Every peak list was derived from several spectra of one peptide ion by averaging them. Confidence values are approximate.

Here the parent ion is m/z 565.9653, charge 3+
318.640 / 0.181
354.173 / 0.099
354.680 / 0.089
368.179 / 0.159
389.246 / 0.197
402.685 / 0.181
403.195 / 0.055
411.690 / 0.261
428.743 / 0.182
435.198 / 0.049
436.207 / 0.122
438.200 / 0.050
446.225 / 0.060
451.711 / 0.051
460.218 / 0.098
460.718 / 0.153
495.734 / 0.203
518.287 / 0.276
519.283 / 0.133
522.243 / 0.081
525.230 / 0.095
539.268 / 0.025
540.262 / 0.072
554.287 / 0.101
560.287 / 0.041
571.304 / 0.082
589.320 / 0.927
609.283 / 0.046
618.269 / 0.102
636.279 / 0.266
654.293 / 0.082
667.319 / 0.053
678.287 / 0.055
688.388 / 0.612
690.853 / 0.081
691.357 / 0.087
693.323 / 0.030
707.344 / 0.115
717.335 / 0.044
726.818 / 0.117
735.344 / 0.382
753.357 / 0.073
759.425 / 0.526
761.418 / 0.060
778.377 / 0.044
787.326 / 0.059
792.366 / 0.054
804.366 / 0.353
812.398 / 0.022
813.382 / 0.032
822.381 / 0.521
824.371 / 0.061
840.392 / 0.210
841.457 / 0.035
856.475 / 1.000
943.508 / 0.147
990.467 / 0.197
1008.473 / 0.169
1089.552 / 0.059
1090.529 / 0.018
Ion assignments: b5-H2O++ (318.640), b6-H2O++ (368.179), y3 (389.246), b7-H2O++ (411.690), y8++ (428.743), internal HSNV (438.200), b8-H2O++ (460.218), b8-NH3++ (460.718), b9-H2O++ (495.734), y4 (518.287), y4 13C (519.283), b4-H2O (522.243), precursor-NH3+++ (560.287), y5-H2O (571.304), y5 (589.320), b5-H2O (636.279), b5 (654.293), y6 (688.388), y13++ (690.853), y13++ 13C (691.357), b6-H2O (735.344), b6 (753.357), y7 (759.425), a7 (812.398), b7-H2O (822.381), b7 (840.392), y8 (856.475), y9 (943.508), b9-H2O (990.467), b9 (1008.473), b10-H2O (1089.552), b10-NH3 (1090.529)
Best match: W[Oxidation]LHSNVSPAVAELTR 99%
Modifications: oxidation on W1; Elemental formula: C75H118N22O23; Intensity explained: 77%; Order taken from the database: W1-L2, H3-N5, L13-R15

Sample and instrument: The specimen is from Zea mays. Fragmentation type: CID.